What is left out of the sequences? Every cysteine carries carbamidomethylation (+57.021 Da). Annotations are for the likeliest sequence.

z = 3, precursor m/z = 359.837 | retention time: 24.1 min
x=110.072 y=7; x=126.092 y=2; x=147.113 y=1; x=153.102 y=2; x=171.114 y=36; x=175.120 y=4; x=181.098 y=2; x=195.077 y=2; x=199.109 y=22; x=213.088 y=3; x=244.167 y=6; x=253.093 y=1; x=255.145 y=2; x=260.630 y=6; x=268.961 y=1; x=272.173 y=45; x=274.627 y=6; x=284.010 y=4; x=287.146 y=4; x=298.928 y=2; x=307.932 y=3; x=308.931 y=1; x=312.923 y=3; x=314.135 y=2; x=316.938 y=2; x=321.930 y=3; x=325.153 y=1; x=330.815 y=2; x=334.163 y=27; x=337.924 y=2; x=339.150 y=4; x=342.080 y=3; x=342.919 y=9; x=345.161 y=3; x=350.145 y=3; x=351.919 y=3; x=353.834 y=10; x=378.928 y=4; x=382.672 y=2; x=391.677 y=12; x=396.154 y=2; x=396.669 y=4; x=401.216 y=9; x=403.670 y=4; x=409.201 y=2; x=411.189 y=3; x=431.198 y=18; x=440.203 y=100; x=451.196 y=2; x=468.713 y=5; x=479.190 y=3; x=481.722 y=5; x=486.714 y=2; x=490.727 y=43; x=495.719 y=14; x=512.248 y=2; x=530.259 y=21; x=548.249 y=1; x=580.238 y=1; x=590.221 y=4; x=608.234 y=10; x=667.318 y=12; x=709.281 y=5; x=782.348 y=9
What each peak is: y1 +R 175.12 | y2 +P 272.17 | y3 +E 401.22 | y4 +E 530.26 | y5 +H 667.32 | y5^2 334.16 | y6 +D 782.35 | y6^2 391.68 | y7^2 +P 440.20 | y8^2 +T 490.73 | b2 +PT 199.11 | b4 +PD 411.19 | b5 +H 548.25 | b5^2 274.63 | b6^2 +E 339.15 | b7^2 +E 403.67 | y2-NH3 255.15 | y4-H2O 512.25 | y6-H2O^2 382.67 | y7-H2O^2 431.20 | y8-H2O^2 481.72 | b2-H2O 181.10 | a2 171.11 | prec-H2O^3 353.83 | internal PD 213.09 | internal DH 253.09 | internal TPD 314.14 | internal PDH 350.15 | internal HEE 396.15 | internal TPDH 451.20 | internal PDHE 479.19 | internal PDHEE 608.23 | H immonium 110.07
Possible peptides:
1) PTPDHEEPR, 99%
Explained intensity: 80%
Protein match: PILR alpha-associated neural protein (PIANP, Q8IYJ0)
Neutral mass: 1076.489 Da
Stretches of unproven order: none

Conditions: Sample origin: Homo sapiens. The experiment used HCD for fragmentation.